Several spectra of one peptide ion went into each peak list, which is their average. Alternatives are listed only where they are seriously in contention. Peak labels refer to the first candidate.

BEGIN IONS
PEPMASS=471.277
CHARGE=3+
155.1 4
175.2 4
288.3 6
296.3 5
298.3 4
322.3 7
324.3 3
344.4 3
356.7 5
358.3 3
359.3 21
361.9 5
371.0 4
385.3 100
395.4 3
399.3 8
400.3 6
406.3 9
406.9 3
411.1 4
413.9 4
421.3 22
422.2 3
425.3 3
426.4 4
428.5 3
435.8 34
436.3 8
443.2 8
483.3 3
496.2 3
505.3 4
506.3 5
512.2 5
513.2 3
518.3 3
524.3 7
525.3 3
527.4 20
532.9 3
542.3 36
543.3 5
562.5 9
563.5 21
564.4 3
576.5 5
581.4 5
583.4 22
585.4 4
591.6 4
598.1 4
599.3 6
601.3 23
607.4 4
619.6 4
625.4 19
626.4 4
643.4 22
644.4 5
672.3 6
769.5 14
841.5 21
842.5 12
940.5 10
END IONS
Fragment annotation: 175.2 y1 | 288.3 y2 | 359.3 y3 | 385.3 y7(2+) | 406.3 b8(2+) | 425.3 b4-H2O | 435.8 y8(2+) | 443.2 b4 | 524.3 b5-H2O | 525.3 b5-H2O+i | 527.4 b10(2+) | 542.3 b5 or y10(2+) | 583.4 y5-H2O | 585.4 y11(2+) | 601.3 y5 | 625.4 b6-H2O | 626.4 b6-H2O+i | 643.4 b6 | 644.4 b6+i | 672.3 y6 | 769.5 y7 | 940.5 b9
Proposed sequence: IESLVTPAELALR
How sure: 99%
Calculated mass: 1410.8082 Da | Cleavages seen: 10 of 12 | Taxon: Escherichia coli

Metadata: The origin of the sample is Escherichia coli. Acquired with CID fragmentation. Expect fragment mass errors of up to 0.5 m/z.